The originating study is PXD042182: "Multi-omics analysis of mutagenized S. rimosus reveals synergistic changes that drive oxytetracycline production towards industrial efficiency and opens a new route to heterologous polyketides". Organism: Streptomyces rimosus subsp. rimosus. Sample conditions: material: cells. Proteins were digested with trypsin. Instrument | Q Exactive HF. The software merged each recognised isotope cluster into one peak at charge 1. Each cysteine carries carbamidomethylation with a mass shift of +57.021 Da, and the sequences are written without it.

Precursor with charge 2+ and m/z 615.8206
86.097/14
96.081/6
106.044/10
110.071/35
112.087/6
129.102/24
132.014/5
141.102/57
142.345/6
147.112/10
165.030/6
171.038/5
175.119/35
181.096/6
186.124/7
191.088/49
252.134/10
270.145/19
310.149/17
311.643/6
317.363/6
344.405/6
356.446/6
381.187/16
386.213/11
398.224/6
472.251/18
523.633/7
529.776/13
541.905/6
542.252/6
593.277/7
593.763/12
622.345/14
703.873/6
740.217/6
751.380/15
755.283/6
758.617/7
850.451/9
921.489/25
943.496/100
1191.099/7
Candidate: ATHAVEHVPNR
Match probability: 0.99
Lower-ranked matches: nothing close
Calculated monoisotopic mass: 1229.6265 Da; Precursor mass error: +0.1 ppm; Share of listed intensity explained: 30%; From protein: DUF6895 domain-containing protein (SRIMR7_36805, A0ABY3ZC97); Location: 130-140; Species: Streptomyces rimosus; Neutral mass: 1229.627 Da; Order not fixed by the main ion series: A1-T2, H7-V8, P9-N10
Ion assignments:
m/z 110.071: imm H
m/z 112.087: imm R-NH3
m/z 175.119: y1+
m/z 310.149: b3+
m/z 381.187: b4+
m/z 386.213: y3+
m/z 529.776: y9++
m/z 622.345: y5+
m/z 751.380: y6+
m/z 850.451: y7+
m/z 921.489: y8+